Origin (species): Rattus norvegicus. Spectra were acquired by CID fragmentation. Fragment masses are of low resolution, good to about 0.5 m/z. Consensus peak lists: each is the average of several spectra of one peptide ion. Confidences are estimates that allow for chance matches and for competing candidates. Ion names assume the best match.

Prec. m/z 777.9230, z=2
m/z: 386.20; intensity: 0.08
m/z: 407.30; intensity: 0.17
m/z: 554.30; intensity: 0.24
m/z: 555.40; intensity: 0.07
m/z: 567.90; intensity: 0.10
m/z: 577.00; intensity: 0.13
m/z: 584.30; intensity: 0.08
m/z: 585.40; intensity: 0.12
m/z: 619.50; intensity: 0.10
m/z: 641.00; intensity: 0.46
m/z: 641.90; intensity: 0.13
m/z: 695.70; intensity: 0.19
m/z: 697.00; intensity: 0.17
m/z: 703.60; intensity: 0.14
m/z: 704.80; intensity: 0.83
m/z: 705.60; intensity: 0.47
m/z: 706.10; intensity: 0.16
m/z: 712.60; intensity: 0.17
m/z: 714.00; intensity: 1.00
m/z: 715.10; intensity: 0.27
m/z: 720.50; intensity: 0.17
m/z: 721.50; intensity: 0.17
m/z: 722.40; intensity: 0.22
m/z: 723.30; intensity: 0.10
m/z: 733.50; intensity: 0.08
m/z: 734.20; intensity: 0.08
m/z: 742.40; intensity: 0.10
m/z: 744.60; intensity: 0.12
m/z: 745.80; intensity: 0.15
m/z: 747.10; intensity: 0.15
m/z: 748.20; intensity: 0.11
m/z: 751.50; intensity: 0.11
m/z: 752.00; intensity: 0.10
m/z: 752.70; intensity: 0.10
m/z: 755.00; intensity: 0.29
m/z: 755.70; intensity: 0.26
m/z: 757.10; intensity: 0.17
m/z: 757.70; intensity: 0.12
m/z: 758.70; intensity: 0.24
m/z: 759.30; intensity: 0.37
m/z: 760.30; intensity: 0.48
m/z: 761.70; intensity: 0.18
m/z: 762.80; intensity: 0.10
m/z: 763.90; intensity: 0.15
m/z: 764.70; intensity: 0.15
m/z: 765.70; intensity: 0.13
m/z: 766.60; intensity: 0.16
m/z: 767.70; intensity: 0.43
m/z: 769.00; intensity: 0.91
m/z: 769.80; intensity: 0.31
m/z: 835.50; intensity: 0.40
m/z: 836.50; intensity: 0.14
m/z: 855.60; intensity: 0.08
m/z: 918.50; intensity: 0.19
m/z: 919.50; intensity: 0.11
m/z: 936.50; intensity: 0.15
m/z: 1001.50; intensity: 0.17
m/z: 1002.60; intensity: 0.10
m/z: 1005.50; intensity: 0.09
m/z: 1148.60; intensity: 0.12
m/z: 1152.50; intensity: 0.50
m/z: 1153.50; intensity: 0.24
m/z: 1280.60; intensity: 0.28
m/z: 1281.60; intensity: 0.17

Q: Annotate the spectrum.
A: 386.20: y3-NH3; 407.30: b3; 554.30: b4; 555.40: b4 M+1; 619.50: y5; 641.00: b11²⁺; 704.80: b12²⁺; 720.50: y6; 722.40: b6; 723.30: b6 M+1; 769.00: p-H2O²⁺; 835.50: b7; 836.50: b7 M+1; 918.50: b8-H2O; 936.50: b8; 1001.50: y9; 1002.60: y9 M+1; 1005.50: b9-H2O; 1148.60: y10; 1152.50: b10; 1153.50: b10 M+1; 1280.60: b11; 1281.60: b11 M+1

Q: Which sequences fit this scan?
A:
#1 [Acetyl]-AHRFPALTSEQKK 0.99

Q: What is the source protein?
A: Fructose-bisphosphate aldolase B (Aldob, P00884), residues 2 to 14.